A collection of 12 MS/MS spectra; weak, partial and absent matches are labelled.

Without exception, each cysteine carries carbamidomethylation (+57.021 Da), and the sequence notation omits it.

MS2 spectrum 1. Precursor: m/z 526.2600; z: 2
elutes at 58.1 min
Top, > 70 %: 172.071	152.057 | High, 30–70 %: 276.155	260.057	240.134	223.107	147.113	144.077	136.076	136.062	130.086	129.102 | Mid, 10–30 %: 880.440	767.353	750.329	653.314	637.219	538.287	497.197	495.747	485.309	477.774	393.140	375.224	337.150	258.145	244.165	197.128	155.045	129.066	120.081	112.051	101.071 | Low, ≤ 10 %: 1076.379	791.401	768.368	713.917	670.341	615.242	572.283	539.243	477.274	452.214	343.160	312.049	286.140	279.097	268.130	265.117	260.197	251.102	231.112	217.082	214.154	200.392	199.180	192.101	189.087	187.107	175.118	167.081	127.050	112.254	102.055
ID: [Carbamyl]-QINDYVEK, 90%
Assignments: 147.113 -> y1 | 276.155 -> y2 | 375.224 -> y3 | 538.287 -> y4 | 653.314 -> y5 | 767.353 -> y6 | 880.440 -> y7 | 172.071 -> b1 | 129.102 -> y1-18 | 130.086 -> y1-17 | 258.145 -> y2-18 | 750.329 -> y6-17 | 268.130 -> b2-17 | 497.197 -> b4-17 | 144.077 -> a1 | 251.102 -> internal DY-28 | 279.097 -> internal DY | 343.160 -> internal IND | 393.140 -> internal NDY | 101.071 -> immonium Q | 102.055 -> immonium E | 136.076 -> immonium Y

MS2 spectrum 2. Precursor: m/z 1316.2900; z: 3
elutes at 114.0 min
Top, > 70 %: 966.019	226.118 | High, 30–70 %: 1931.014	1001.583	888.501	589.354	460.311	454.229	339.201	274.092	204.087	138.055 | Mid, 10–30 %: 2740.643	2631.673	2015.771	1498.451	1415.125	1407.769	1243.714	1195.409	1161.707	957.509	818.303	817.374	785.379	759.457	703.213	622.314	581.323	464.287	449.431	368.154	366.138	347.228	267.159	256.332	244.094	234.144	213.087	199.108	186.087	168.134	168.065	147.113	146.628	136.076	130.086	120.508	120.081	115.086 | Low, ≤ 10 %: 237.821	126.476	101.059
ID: LEQQQSAGGDAEGGGDDGDEVPQIDAYELLEAVEILSK at M+1, 90%
Assignments: 147.113 -> y1 | 234.144 -> y2 | 347.228 -> y3 | 460.311 -> y4 | 589.354 -> y5 | 759.457 -> y7 | 888.501 -> y8 | 1001.583 -> y9 | 1243.714 -> y11 | 1931.014 -> y17 | 966.019 -> y17^2+ | 785.379 -> b7 | 130.086 -> y1-17 | 957.509 -> y17-17^2+ | 186.087 -> internal AGG | 226.118 -> internal PQ | 244.094 -> internal GDA | 339.201 -> internal PQI | 454.229 -> internal EVPQ | 136.076 -> immonium Y

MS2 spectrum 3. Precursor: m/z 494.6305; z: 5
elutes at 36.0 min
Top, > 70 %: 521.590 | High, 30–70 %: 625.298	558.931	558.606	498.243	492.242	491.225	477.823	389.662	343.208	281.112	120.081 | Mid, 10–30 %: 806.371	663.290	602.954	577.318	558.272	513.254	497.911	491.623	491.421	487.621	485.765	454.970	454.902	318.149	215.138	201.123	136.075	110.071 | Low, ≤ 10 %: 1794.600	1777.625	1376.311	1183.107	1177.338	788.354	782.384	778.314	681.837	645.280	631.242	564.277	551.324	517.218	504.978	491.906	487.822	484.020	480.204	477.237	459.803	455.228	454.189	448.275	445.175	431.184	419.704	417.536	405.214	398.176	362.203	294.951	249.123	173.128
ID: FGHSSFDQAEISHSESEHLPAR at M+1, 90%
Assignments: 343.208 -> y3 | 405.214 -> y7^2+ | 513.254 -> y9^2+ | 625.298 -> y11^2+ | 681.837 -> y12^2+ | 454.902 -> y12^3+ | 497.911 -> y13^3+ | 521.590 -> y14^3+ | 564.277 -> y15^3+ | 663.290 -> b6 | 778.314 -> b7 | 389.662 -> b7^2+ | 645.280 -> b6-18 | 445.175 -> b8-17^2+ | 480.204 -> b9-18^2+ | 110.071 -> immonium H | 120.081 -> immonium F | 498.243 -> y13^3+ iso1

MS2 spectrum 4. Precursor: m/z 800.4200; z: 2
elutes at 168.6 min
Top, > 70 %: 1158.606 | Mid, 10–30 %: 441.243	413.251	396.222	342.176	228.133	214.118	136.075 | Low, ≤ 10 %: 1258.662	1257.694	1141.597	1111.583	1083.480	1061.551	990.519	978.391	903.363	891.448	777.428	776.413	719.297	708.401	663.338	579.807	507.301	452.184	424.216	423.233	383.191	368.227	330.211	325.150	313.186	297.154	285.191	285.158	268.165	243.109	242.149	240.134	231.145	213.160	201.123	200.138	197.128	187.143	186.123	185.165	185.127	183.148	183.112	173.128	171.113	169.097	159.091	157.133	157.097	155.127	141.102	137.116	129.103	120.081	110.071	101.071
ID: GGVQVPAVDISSSLGGR at M+1, 90%
Assignments: 663.338 -> y7 | 891.448 -> y9 | 990.519 -> y10 | 1061.551 -> y11 | 1158.606 -> y12 | 579.807 -> y12^2+ | 214.118 -> b3 | 342.176 -> b4 | 441.243 -> b5 | 708.401 -> b8 | 325.150 -> b4-17 | 423.233 -> b5-18 | 424.216 -> b5-17 | 186.123 -> a3 | 413.251 -> a5 | 129.103 -> internal GV-28 | 141.102 -> internal PA-28 | 157.097 -> internal GV | 169.097 -> internal PA | 171.113 -> internal AV | 173.128 -> internal IS-28 | 183.112 -> internal IS-18 | 197.128 -> internal VP | 200.138 -> internal VQ-28 | 201.123 -> internal IS | 228.133 -> internal VQ | 268.165 -> internal VPA | 383.191 -> internal PAVD | 396.222 -> internal QVPA | 101.071 -> immonium Q

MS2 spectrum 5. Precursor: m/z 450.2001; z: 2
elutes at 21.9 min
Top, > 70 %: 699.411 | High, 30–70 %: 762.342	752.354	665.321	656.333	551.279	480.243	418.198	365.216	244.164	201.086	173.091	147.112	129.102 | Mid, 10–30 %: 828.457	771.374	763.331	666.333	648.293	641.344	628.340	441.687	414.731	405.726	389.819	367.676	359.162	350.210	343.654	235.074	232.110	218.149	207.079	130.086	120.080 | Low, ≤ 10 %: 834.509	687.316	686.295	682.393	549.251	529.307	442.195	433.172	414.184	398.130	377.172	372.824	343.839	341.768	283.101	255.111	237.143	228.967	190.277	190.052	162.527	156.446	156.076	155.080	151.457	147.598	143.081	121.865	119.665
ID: M[Oxidation]SNADFAK, 99%
Assignments: 147.112 -> y1 | 218.149 -> y2 | 365.216 -> y3 | 480.243 -> y4 | 551.279 -> y5 | 665.321 -> y6 | 752.354 -> y7 | 235.074 -> b2 | 129.102 -> y1-18 | 130.086 -> y1-17 | 232.110 -> y4-17^2+ | 648.293 -> y6-17 | 367.676 -> y7-18^2+ | 207.079 -> a2 | 418.198 -> prec-64^2+ | 441.687 -> prec-17^2+ | 120.080 -> immonium F

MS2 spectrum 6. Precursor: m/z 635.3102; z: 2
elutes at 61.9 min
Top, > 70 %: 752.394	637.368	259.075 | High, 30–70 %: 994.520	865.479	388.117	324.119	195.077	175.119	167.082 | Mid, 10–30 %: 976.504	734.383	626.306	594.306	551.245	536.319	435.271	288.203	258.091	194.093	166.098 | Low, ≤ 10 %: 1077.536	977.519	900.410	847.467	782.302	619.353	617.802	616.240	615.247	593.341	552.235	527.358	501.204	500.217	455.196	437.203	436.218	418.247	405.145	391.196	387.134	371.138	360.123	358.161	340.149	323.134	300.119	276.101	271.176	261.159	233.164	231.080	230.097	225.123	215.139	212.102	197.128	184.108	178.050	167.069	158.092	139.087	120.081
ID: QM[Oxidation]ELDTTFLR, 99%
Assignments: 175.119 -> y1 | 288.203 -> y2 | 435.271 -> y3 | 536.319 -> y4 | 637.368 -> y5 | 752.394 -> y6 | 865.479 -> y7 | 994.520 -> y8 | 276.101 -> b2 | 405.145 -> b3 | 158.092 -> y1-17 | 271.176 -> y2-17 | 418.247 -> y3-17 | 619.353 -> y5-18 | 734.383 -> y6-18 | 847.467 -> y7-18 | 976.504 -> y8-18 | 212.102 -> b2-64 | 258.091 -> b2-18 | 259.075 -> b2-17 | 387.134 -> b3-18 | 388.117 -> b3-17 | 500.217 -> b4-18 | 501.204 -> b4-17 | 615.247 -> b5-18 | 626.306 -> prec-18^2+ | 233.164 -> internal FL-28 | 261.159 -> internal FL | 340.149 -> internal ELD-18 | 358.161 -> internal ELD | 120.081 -> immonium F

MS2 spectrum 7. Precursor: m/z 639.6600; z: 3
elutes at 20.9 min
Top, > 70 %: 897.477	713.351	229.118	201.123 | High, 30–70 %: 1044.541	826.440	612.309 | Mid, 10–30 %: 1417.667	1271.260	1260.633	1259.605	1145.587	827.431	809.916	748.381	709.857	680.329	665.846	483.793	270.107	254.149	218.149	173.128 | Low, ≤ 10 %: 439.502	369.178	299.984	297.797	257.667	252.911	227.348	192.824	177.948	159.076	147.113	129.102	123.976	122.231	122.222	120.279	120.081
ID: VQ[Deamidated]ASLSANTFAITGHAEAK, 98%
Assignments: 147.113 -> y1 | 218.149 -> y2 | 612.309 -> y6 | 713.351 -> y7 | 826.440 -> y8 | 897.477 -> y9 | 1044.541 -> y10 | 1145.587 -> y11 | 665.846 -> y13^2+ | 229.118 -> b2 | 129.102 -> y1-18 | 369.178 -> b4-18 | 201.123 -> a2 | 159.076 -> internal AS | 120.081 -> immonium F

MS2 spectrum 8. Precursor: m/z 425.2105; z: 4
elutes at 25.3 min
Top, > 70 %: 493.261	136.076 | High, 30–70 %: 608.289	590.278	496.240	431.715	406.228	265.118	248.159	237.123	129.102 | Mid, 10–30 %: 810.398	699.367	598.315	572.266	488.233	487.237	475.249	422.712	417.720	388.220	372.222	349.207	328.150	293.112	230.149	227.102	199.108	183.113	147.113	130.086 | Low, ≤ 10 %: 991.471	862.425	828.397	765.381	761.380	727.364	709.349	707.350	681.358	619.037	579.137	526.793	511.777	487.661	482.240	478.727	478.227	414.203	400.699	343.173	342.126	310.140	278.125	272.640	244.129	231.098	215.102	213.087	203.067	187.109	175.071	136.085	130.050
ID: KKDPETYEVDSGTTK, 99%
Assignments: 147.113 -> y1 | 248.159 -> y2 | 349.207 -> y3 | 406.228 -> y4 | 493.261 -> y5 | 608.289 -> y6 | 707.350 -> y7 | 129.102 -> b2^2+ | 372.222 -> b3 | 598.315 -> b5 | 699.367 -> b6 | 862.425 -> b7 | 431.715 -> b7^2+ | 991.471 -> b8 | 496.240 -> b8^2+ | 130.086 -> y1-17 | 230.149 -> y2-18 | 388.220 -> y4-18 | 475.249 -> y5-18 | 590.278 -> y6-18 | 681.358 -> b6-18 | 422.712 -> b7-18^2+ | 487.237 -> b8-18^2+ | 175.071 -> internal DS-28 | 187.109 -> internal VD-28 | 199.108 -> internal PE-28 | 203.067 -> internal DS | 213.087 -> internal DP | 215.102 -> internal VD | 227.102 -> internal PE | 231.098 -> internal ET | 237.123 -> internal TY-28 | 244.129 -> internal KD | 265.118 -> internal TY | 293.112 -> internal YE | 310.140 -> internal PET-18 | 328.150 -> internal PET | 342.126 -> internal DPE | 136.076 -> immonium Y

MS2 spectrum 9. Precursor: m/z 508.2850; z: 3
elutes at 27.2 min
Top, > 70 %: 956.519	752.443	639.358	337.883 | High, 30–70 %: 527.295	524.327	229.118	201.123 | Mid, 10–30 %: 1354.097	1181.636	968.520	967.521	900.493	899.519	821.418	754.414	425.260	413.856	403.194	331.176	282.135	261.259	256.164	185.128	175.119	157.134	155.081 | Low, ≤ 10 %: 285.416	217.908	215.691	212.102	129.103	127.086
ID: VEIAGPGFIN[Deamidated]VHLR, 99%
Assignments: 175.119 -> y1 | 425.260 -> y3 | 524.327 -> y4 | 639.358 -> y5 | 752.443 -> y6 | 899.519 -> y7 | 956.519 -> y8 | 527.295 -> y9^2+ | 1181.636 -> y11 | 229.118 -> b2 | 201.123 -> a2 | 127.086 -> internal GP-28 | 155.081 -> internal GP | 157.134 -> internal IA-28 | 185.128 -> internal IA | 212.102 -> internal GPG

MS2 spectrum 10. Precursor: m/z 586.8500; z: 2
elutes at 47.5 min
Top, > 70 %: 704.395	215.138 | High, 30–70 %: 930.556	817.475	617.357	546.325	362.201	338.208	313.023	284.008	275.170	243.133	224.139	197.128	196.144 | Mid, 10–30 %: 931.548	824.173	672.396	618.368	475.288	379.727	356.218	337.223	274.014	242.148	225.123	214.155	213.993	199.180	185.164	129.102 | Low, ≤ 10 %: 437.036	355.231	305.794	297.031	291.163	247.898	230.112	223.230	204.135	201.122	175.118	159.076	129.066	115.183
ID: QLLLSAALSAGK at M+1, 80% / Q[Deamidated]LLLSAALSAGK, 5%
Assignments under the best match: 204.135 -> y2 | 275.170 -> y3 | 362.201 -> y4 | 475.288 -> y5 | 546.325 -> y6 | 617.357 -> y7 | 704.395 -> y8 | 817.475 -> y9 | 930.556 -> y10 | 242.148 -> b2 | 355.231 -> b3 | 129.102 -> y1-18 | 224.139 -> b2-18 | 225.123 -> b2-17 | 337.223 -> b3-18 | 338.208 -> b3-17 | 214.155 -> a2 | 129.066 -> internal AG | 159.076 -> internal SA | 201.122 -> internal LS | 230.112 -> internal SAA

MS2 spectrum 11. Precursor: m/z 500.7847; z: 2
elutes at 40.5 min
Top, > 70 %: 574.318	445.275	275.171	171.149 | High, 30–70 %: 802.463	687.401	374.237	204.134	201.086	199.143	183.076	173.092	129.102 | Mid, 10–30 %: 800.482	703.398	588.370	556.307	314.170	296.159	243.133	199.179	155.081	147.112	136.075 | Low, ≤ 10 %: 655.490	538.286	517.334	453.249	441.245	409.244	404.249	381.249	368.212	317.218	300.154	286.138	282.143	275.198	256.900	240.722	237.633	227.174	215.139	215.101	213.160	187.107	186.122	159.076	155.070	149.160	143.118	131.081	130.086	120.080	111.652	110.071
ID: Q[Deamidated]ALLEAVAGK, 99%
Assignments: 147.112 -> y1 | 204.134 -> y2 | 275.171 -> y3 | 374.237 -> y4 | 445.275 -> y5 | 574.318 -> y6 | 687.401 -> y7 | 800.482 -> y8 | 201.086 -> b2 | 314.170 -> b3 | 129.102 -> y1-18 | 130.086 -> y1-17 | 186.122 -> y2-18 | 187.107 -> y2-17 | 183.076 -> b2-18 | 296.159 -> b3-18 | 409.244 -> b4-18 | 538.286 -> b5-18 | 173.092 -> a2 | 199.179 -> internal LL-28 | 215.139 -> internal LE-28 | 227.174 -> internal LL | 243.133 -> internal LE | 282.143 -> internal EAV-18 | 300.154 -> internal EAV

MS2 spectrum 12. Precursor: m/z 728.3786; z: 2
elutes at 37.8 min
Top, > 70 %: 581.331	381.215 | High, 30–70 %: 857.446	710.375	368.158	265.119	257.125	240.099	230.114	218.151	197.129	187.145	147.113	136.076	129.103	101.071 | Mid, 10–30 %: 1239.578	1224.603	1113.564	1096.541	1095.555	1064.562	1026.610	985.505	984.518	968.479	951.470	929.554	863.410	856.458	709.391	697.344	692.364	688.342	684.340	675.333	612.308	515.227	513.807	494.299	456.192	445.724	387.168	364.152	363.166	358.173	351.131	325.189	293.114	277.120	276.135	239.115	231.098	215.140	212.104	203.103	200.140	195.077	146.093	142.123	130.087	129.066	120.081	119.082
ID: ITQQQFQ[Deamidated]SIYAK, 85% / ITQQQ[Deamidated]FQSIYAK, 10%
Assignments under the best match: 147.113 -> y1 | 218.151 -> y2 | 381.215 -> y3 | 494.299 -> y4 | 581.331 -> y5 | 710.375 -> y6 | 857.446 -> y7 | 985.505 -> y8 | 1113.564 -> y9 | 215.140 -> b2 | 129.103 -> y1-18 | 130.087 -> y1-17 | 200.140 -> y2-18 | 692.364 -> y6-18 | 968.479 -> y8-17 | 1095.555 -> y9-18 | 1096.541 -> y9-17 | 1224.603 -> y10-17 | 612.308 -> y10-18^2+ | 197.129 -> b2-18 | 325.189 -> b3-18 | 187.145 -> a2 | 212.104 -> internal TQ-18 | 230.114 -> internal TQ | 257.125 -> internal QQ | 276.135 -> internal QF | 277.120 -> internal FQ[Deamidated] | 358.173 -> internal TQQ | 364.152 -> internal FQ[Deamidated]S | 101.071 -> immonium Q | 120.081 -> immonium F | 136.076 -> immonium Y

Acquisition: Source organism: Homo sapiens. Protease used: trypsin. For these spectra the fragmentation method was HCD.